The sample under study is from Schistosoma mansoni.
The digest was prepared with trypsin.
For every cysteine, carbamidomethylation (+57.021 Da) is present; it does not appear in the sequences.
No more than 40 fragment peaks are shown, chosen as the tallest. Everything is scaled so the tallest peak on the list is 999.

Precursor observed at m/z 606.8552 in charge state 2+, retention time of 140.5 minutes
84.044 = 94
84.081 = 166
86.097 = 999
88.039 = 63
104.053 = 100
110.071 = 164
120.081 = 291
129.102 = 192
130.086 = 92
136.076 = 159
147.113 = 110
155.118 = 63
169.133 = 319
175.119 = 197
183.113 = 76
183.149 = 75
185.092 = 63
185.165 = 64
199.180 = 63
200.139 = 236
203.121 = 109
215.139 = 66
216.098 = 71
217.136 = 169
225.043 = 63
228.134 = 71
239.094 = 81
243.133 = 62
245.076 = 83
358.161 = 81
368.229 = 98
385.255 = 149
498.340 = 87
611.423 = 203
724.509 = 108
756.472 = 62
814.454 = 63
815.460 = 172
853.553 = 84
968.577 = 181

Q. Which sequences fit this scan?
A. {"LMDEIIIPLR": "99%"}

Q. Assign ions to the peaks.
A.
m/z 84.044: imm(E-H2O)
m/z 86.097: imm(L/I)
m/z 88.039: imm(D)
m/z 104.053: imm(M)
m/z 175.119: y1+
m/z 215.139: int(EI-CO)
m/z 217.136: a2+
m/z 243.133: int(EI)
m/z 245.076: int(DE)
m/z 358.161: int(DEI)
m/z 368.229: y3-NH3+
m/z 385.255: y3+
m/z 498.340: y4+
m/z 611.423: y5+
m/z 724.509: y6+
m/z 853.553: y7+
m/z 968.577: y8+

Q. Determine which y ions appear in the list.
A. y1, y3, y4, y5, y6, y7 and y8.

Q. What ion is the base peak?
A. m/z: 86.097 | Ion: imm(L/I) | Description: the immonium ion of leucine or isoleucine